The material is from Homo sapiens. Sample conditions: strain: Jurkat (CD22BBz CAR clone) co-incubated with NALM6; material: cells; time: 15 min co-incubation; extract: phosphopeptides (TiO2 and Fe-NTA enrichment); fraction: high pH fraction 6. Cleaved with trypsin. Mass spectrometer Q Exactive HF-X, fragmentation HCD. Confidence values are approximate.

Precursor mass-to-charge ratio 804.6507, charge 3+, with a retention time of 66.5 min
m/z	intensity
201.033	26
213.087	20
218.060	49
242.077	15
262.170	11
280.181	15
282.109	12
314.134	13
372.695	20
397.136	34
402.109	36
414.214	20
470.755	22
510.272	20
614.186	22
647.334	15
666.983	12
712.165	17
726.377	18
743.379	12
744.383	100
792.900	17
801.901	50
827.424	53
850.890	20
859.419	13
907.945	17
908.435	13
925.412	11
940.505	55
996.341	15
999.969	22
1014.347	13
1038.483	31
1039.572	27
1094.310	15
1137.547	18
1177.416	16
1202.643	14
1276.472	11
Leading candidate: GC(+57.02)DS(+79.97)PDPDTSYVLT(+79.97)PHTEEK(+4.03) (prob. 99%)
Mods: carbamidomethylation on C2, phosphorylation on S4, phosphorylation on T14 and a SILAC label on K20 | Calculated mass: 2410.9215 Da | Precursor error: +3.6 ppm | Explained intensity: 80% | Bonds covered: 8 of 19 | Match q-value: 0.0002 | Protein: Myocyte-specific enhancer factor 2A (MEF2A, Q02078) | Residues: 95-114 | Organism: Homo sapiens | Stretches of unproven order: G1-C2, D3-D6, P7-Y11, L13-T14, T17-E18, E19-K20
Identified fragments:
y2	280.181
y4	510.272
y5	647.334
y6	744.383
y6^2	372.695
y8	1038.483
y9	1137.547
y14^2	850.890
b2	218.060
b6	712.165
y2-H2O	262.170
y6-H2O	726.377
y7-H3PO4	827.424
y7-H3PO4^2	414.214
y8-H3PO4	940.505
y8-H3PO4^2	470.755
y9-H3PO4	1039.572
y10-H3PO4	1202.643
y14-H3PO4^2	801.901
y15-H3PO4^2	859.419
y16-H3PO4^2	907.945
b4-H3PO4	402.109
b6-H3PO4	614.186
b10-H3PO4	1014.347
b10-H2O	1094.310
b11-H3PO4	1177.416
b12-H3PO4	1276.472
internal PD	213.087
internal PDT	314.134